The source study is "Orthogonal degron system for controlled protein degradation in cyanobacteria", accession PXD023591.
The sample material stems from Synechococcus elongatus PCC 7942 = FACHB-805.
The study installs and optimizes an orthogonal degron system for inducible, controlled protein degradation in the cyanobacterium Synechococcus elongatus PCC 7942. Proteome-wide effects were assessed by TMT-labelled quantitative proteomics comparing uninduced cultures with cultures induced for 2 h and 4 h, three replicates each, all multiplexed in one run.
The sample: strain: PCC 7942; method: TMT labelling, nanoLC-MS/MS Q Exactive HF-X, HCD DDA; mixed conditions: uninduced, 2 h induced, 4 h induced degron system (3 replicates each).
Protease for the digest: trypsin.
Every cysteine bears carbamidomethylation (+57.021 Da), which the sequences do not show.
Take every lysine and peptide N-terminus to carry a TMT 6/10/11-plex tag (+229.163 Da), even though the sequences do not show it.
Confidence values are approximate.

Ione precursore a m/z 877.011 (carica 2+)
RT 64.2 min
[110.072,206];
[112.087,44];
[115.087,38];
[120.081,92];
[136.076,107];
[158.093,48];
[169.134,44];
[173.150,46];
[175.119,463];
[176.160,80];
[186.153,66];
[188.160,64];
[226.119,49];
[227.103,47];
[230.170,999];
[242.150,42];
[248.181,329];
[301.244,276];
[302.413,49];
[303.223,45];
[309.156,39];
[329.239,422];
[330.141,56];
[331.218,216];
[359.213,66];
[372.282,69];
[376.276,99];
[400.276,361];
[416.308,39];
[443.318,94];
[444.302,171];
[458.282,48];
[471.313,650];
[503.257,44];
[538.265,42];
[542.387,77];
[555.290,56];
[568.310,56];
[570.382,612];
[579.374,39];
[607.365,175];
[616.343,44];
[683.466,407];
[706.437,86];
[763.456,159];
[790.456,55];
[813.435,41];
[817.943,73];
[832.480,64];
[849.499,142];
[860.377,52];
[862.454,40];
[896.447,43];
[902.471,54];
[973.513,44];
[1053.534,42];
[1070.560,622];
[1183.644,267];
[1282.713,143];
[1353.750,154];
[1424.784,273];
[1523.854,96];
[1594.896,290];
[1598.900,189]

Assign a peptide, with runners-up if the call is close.
1. VAAVLPAGTQLGVGDR (secure, 99%)

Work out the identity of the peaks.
[(230.17, "cleaved tag"), (471.31, "b3+"), (1070.56, "y11+"), (570.38, "b4+"), (175.12, "y1+"), (329.24, "b1+"), (683.47, "b5+"), (400.28, "b2+"), (301.24, "a1+"), (1424.78, "y15+"), (1183.64, "y12+"), (1353.75, "y14+"), (1282.71, "y13+"), (443.32, "a3+"), (542.39, "a4+"), (372.28, "a2+"), (568.31, "int. PAGTQL"), (330.14, "y3-NH3+"), (902.47, "y9+"), (226.12, "int. PAG"), (158.09, "y1-NH3+"), (112.09, "R-NH3 immonium"), (973.51, "y10+"), (503.26, "y5+"), (616.34, "y6+"), (1053.53, "y11-NH3+"), (242.15, "int. QL")]

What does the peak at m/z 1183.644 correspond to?
Peak m/z 1183.644 -> y12+: the last 12 residues (LPAGTQLGVGDR), charge 1+.